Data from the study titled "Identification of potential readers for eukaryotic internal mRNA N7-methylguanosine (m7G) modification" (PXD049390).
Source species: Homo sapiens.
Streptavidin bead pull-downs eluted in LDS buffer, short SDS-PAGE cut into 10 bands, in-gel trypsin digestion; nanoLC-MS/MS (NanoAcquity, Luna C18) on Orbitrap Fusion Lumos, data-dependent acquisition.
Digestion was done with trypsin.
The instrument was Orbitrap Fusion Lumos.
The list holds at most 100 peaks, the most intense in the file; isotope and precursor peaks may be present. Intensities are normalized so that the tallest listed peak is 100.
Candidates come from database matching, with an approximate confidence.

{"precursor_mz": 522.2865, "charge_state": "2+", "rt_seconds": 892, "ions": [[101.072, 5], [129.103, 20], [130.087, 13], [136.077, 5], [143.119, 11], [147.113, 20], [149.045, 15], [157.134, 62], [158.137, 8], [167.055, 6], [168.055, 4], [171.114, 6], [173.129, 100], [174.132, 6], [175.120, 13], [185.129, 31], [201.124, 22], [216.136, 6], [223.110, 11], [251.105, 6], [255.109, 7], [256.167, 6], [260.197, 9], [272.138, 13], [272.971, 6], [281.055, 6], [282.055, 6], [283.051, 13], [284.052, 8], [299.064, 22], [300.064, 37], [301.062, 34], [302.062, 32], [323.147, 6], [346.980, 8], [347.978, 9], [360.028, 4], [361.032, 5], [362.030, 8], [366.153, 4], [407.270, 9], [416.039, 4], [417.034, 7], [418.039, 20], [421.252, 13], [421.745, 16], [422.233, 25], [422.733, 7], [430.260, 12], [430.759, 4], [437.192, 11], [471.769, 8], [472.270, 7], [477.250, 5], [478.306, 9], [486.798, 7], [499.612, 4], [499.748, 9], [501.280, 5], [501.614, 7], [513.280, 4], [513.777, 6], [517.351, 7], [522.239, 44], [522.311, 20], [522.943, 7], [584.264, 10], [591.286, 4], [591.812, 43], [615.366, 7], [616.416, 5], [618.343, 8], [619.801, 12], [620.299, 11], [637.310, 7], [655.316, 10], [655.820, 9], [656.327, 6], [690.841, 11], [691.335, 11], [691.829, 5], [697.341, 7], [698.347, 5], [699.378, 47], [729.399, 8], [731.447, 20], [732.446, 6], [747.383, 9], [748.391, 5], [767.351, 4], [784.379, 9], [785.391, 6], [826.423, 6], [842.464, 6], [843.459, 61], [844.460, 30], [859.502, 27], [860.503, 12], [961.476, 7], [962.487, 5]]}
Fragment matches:
147.113  y1 +K
260.197  y2 +L
407.270  y3 +F
478.306  y4 +A
615.366  y5 +H
729.399  y6 +N
843.459  y7 +N
422.233  y7^2
471.769  y8^2 +V
201.124  b2 +TV
637.310  b6
784.379  b7 +F
129.103  y1-H2O
130.087  y1-NH3
826.423  y7-NH3
767.351  b7-NH3
173.129  a2
513.280  p-H2O^2
513.777  p-NH3^2
323.147  internal NHA
366.153  internal NNH
437.192  internal NNHA
174.132  a2 13C
422.733  y7^2 13C
472.270  y8^2 13C
844.460  y7 13C
Best match: TVNNHAFLK
Confidence: 99%
Lower-ranked matches: n/a
PTMs: none
Elemental formula: C47H74N14O13
Matched intensity: 32%
Cleavages seen: 8 of 8
Protein's organism: Homo sapiens
Order taken from the database: none